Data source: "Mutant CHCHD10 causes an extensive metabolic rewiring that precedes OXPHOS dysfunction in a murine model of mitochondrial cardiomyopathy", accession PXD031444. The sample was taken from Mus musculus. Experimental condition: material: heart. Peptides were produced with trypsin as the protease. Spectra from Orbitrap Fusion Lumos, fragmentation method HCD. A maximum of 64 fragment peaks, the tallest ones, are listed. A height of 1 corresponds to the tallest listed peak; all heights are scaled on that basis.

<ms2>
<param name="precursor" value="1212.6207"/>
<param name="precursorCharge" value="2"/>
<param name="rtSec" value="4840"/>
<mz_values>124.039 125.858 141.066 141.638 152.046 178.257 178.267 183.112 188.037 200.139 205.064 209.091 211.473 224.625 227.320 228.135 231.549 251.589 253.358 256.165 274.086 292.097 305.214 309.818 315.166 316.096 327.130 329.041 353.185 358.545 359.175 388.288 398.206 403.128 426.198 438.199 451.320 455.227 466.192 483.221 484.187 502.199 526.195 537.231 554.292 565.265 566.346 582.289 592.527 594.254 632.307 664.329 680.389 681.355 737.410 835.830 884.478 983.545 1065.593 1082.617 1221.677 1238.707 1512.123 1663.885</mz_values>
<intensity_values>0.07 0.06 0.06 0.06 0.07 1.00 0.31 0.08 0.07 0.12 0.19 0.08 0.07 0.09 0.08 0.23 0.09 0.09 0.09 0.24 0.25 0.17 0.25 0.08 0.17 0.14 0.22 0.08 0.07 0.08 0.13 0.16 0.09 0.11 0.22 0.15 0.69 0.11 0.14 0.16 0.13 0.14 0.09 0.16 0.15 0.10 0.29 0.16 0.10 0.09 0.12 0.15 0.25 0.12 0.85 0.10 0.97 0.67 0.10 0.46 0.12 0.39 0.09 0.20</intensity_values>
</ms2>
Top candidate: GM(+15.99)SLNLEPDNVGVVVFGNDK(+304.21)
Confidence in the match: very strong
Chemical formula: C99[13C]7H171N25[15N]2O35S; Calculated monoisotopic mass: 2423.2327 Da; Share of listed intensity explained: 62%; Neutral mass: 2423.227 Da; Order not shown by the fragments: G1-M2, L4-L6, P8-V11, G12-V13
Fragment matches:
b2-CH4SO: 141.066
internal LN-CO: 200.139
b2: 205.064
internal LN: 228.135
internal VGV: 256.165
b3-H2O: 274.086
b3: 292.097
cleaved tag: 305.214
internal SLN: 315.166
internal PDN: 327.130
internal PDNV: 426.198
y1: 451.320
b5-CH4SO: 455.227
internal PDNVG: 483.221
b5-NH3: 502.199
y2: 566.346
internal PDNVGV: 582.289
b6: 632.307
y3: 680.389
y4: 737.410
y5: 884.478
y6: 983.545
y7-NH3: 1065.593
y7: 1082.617
y9-NH3: 1221.677
y9: 1238.707
y13: 1663.885